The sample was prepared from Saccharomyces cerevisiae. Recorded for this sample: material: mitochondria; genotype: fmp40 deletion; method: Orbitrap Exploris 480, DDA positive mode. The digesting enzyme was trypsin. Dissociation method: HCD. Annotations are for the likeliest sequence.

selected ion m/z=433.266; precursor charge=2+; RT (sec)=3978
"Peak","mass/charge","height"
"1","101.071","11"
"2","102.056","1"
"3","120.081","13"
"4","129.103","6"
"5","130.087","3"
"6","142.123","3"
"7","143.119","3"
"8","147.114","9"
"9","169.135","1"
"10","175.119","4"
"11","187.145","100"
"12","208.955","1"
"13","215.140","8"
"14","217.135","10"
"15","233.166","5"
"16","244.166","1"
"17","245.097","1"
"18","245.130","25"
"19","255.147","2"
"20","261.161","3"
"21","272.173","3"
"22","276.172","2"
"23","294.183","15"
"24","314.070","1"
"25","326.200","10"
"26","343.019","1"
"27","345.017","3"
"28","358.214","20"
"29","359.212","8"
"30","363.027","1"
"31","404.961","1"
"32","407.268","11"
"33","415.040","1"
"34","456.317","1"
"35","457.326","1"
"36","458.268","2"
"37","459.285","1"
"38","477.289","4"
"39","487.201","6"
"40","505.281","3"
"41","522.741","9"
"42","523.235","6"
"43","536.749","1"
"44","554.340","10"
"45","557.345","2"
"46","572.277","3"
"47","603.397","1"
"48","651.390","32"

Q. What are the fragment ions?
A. a2 (187.145) | y5 (651.390) | int. PF (245.130) | int. IPF (358.214) | y2 (294.183) | imm. F (120.081) | y3 (407.268) | y5^2 (326.200) | int. PF-CO (217.135) | y4 (554.340) | y1 (147.114) | b2 (215.140) | y1-H2O (129.103) | int. FL-CO (233.166) | int. PFLF (505.281) | int. FL (261.161) | y1-NH3 (130.087) | y2-H2O (276.172)

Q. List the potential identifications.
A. TIPFLFK
Reliability: very strong